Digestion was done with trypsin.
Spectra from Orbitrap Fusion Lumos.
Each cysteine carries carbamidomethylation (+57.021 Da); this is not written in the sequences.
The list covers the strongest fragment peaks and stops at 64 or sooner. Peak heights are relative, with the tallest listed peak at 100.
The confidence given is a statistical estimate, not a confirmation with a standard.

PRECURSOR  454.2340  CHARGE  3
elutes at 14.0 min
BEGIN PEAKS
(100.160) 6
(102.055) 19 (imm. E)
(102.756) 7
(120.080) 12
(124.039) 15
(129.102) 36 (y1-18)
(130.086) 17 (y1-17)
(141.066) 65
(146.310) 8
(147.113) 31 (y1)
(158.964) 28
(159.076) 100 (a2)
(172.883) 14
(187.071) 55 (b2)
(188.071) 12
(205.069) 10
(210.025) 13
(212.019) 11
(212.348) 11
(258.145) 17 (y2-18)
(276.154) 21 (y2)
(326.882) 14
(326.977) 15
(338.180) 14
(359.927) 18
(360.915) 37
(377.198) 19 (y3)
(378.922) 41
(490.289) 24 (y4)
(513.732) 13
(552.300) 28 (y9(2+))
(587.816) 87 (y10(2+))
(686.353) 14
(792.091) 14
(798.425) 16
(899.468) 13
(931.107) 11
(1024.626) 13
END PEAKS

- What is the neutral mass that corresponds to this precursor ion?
  The calculation (m/z − 1.00728) × 3 returns 1359.680 Da.

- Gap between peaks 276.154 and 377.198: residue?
  The residue mass of threonine (T) is 101.048, which matches the gap of 101.044.

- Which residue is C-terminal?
  K, that is, lysine.

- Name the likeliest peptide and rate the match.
  GEACRPTVITEK, probability 0.99

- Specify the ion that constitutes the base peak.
  m/z 159.076, ion a2, the first 2 residues (GE), charge 1+, minus CO.

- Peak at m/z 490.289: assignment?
  The peak at m/z 490.289 is the ion y4, which here means the last 4 residues (ITEK), charge 1+.

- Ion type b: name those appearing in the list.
  b2.